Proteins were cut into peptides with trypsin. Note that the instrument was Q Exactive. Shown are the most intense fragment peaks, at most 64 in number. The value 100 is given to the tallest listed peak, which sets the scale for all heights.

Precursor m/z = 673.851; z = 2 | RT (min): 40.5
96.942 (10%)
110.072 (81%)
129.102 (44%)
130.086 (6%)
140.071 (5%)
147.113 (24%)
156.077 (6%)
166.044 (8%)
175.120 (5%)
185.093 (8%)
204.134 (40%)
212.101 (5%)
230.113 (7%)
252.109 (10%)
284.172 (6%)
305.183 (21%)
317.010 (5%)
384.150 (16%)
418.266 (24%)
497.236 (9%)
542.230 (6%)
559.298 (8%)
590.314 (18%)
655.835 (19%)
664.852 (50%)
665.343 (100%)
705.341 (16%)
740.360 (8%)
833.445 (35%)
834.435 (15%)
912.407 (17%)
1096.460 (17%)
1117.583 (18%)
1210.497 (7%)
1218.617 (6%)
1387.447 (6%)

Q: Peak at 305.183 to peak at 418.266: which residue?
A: That is a gap of 113.083, so it matches leucine or isoleucine (L/I) (residue mass 113.084).

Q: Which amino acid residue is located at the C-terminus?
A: Lysine (K).

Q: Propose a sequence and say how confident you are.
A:
1. QTGNIKDGDLTGK, probability 99%

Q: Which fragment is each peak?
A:
y_1-H2O: 129.102
y_1-NH3: 130.086
y_1: 147.113
y_2: 204.134
b_2-H2O: 212.101
b_2: 230.113
y_3: 305.183
b_4-NH3: 384.150
y_4: 418.266
b_5-NH3: 497.236
y_11^2: 559.298
y_6: 590.314
y_7: 705.341
b_7-NH3: 740.360
b_9-NH3: 912.407
y_11: 1117.583